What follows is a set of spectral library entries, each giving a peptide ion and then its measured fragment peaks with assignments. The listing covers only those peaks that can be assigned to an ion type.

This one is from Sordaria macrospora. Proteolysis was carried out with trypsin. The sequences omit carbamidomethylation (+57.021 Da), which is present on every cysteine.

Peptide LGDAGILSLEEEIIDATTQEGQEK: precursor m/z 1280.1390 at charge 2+
- 242.15 | 18 (int. AGI)
- 276.15 | 5 (y2)
- 286.14 | 12 (b3)
- 301.12 | 7 (int. GDAG)
- 329.18 | 5 (a4)
- 355.23 | 14 (int. AGIL)
- 357.18 | 8 (b4)
- 386.20 | 15 (y3-H2O)
- 396.19 | 9 (b5-H2O)
- 414.20 | 38 (b5)
- 461.23 | 32 (y4)
- 499.29 | 37 (a6)
- 509.27 | 11 (b6-H2O)
- 527.28 | 46 (b6)
- 590.28 | 27 (y5)
- 612.37 | 14 (a7)
- 622.35 | 8 (b7-H2O)
- 640.37 | 19 (b7)
- 701.32 | 19 (y6-NH3)
- 709.39 | 22 (b8-H2O)
- 718.34 | 16 (y6)
- 727.39 | 14 (b8)
- 819.39 | 37 (y7)
- 822.46 | 7 (b9-H2O)
- 840.47 | 6 (b9)
- 920.43 | 42 (y8)
- 969.52 | 6 (b10)
- 991.47 | 65 (y9)
- 1106.50 | 100 (y10)
- 1209.59 | 6 (b12-H2O)
- 1219.58 | 85 (y11)
- 1227.61 | 12 (b12)
- 1332.66 | 46 (y12)
- 1340.68 | 14 (b13)
- 1444.69 | 6 (y13-NH3)
- 1461.72 | 21 (y13)
- 1573.72 | 6 (y14-NH3)
- 1590.76 | 20 (y14)
- 1701.77 | 15 (y15-H2O)
- 1719.80 | 25 (y15)
- 1832.87 | 39 (y16)
- 1901.87 | 10 (y17-H2O)
- 1919.91 | 55 (y17)
- 2014.96 | 10 (y18-H2O)
- 2033.00 | 61 (y18)
ID confidence: secure, 99%